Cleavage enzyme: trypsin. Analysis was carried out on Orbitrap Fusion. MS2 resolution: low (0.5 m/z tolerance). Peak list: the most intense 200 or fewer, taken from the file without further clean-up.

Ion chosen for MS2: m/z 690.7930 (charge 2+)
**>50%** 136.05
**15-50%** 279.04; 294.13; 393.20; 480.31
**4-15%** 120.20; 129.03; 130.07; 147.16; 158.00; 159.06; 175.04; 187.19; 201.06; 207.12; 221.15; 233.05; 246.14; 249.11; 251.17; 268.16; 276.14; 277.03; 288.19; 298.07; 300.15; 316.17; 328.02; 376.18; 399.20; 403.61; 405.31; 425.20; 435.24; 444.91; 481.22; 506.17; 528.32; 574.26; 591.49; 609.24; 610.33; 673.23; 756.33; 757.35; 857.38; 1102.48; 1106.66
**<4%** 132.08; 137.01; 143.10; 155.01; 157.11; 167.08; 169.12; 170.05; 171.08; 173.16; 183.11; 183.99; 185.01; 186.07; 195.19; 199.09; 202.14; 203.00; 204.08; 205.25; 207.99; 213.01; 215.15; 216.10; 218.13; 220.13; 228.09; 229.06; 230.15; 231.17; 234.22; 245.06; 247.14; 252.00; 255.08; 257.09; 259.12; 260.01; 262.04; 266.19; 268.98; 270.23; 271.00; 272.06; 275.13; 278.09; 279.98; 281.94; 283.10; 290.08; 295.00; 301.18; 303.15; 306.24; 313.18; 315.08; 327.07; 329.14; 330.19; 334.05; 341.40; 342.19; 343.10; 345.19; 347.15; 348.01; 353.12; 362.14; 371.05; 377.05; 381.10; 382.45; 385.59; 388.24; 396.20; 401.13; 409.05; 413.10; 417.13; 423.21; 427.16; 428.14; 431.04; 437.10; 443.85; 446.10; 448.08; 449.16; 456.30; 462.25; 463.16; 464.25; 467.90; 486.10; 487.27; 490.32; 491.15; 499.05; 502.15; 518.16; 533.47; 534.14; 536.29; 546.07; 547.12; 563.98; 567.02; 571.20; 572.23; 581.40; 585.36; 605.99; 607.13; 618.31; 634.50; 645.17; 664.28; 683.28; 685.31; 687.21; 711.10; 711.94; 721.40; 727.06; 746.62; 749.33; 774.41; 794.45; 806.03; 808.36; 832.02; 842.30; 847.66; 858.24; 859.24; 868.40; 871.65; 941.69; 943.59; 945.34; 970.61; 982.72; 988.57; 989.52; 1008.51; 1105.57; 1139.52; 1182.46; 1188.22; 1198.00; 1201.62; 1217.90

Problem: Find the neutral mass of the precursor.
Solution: Evaluating 2 × (m/z − 1.00728) gives 1379.571 Da.

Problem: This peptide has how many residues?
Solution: Number of residues: 11.

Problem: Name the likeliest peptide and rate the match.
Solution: YDNMTFEGEFK
Estimated confidence: high

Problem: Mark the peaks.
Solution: y2 (294.13), y4 (480.31), b2 (279.04), b3 (393.20), a2 (251.17), y1 (147.16), y1-18 (129.03), y2-17 (277.03), y5 (609.24), y6 (756.33), y7 (857.38), b4-18 (506.17), y4 M+1 (481.22), y5 M+1 (610.33), y9 (1102.48), b3-17 (376.18), y4-18 (462.25), y3 (423.21)

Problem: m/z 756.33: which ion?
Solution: The ion observed at m/z 756.33 is y6. It represents the last 6 residues (FEGEFK), charge 1+.

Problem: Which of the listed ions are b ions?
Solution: b2 and b3.